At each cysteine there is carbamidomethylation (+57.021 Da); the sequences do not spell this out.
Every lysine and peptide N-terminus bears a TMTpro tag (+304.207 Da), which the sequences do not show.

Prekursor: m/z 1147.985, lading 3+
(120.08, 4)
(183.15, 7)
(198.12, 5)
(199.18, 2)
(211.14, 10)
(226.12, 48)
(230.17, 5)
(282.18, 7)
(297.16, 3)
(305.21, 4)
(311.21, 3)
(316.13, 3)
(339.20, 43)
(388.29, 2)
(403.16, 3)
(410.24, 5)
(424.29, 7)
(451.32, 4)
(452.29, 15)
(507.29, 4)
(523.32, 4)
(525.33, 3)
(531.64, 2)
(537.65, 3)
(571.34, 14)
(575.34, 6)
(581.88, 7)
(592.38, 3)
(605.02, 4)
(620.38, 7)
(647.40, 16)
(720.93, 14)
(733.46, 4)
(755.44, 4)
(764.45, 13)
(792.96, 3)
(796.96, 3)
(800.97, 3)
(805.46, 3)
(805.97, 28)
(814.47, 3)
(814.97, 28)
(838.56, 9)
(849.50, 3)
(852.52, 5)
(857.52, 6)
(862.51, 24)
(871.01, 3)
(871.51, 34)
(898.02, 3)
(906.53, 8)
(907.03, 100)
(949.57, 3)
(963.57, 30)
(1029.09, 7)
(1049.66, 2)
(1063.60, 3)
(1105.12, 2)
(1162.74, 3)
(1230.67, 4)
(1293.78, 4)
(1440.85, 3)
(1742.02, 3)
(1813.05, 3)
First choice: TKPNLMFSTLAIMSTMTLPLAPQLIT, probability 99%
Modified residues: only the fixed ones
Calculated mass: 3440.9346 Da
Intensity explained: 85%
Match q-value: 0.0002
Neutral mass: 3440.933 Da
Residues whose order the peaks leave open: T1-K2, P3-N4, S14-L18, P19-A21, P22-T26
Annotation: 571.34 -> y5; 852.52 -> y8; 838.56 -> b2; 1049.66 -> b4; 525.33 -> b4++; 1162.74 -> b5; 581.88 -> b5++; 1293.78 -> b6; 647.40 -> b6++; 1440.85 -> b7; 720.93 -> b7++; 764.45 -> b8++; 814.97 -> b9++; 1742.02 -> b10; 871.51 -> b10++; 1813.05 -> b11; 907.03 -> b11++; 963.57 -> b12++; 1029.09 -> b13++; 755.44 -> b8-H2O++; 805.97 -> b9-H2O++; 862.51 -> b10-H2O++; 898.02 -> b11-H2O++; 1063.60 -> b14-H2O++; 1230.67 -> b17-NH3++; 183.15 -> int. LP-CO; 198.12 -> int. PQ-CO; 211.14 -> int. LP; 226.12 -> int. PQ; 282.18 -> int. PLA; 297.16 -> int. APQ; 339.20 -> int. PQL; 410.24 -> int. LAPQ; 452.29 -> int. PQLI; 507.29 -> int. PLAPQ; 620.38 -> int. PLAPQL; 120.08 -> imm(F); 305.21 -> cleaved tag

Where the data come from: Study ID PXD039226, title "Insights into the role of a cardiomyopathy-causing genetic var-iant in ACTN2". Species sampled: Mus musculus. Sample conditions: strain: C57BL/6J; material: embryonic heart ventricle; time: embryonic day 15.5; multiplexed genotypes: wild type and homozygous Actn2 p.Met228Thr (6 each). Protease used: trypsin. Mass spectrometer: Q Exactive HF.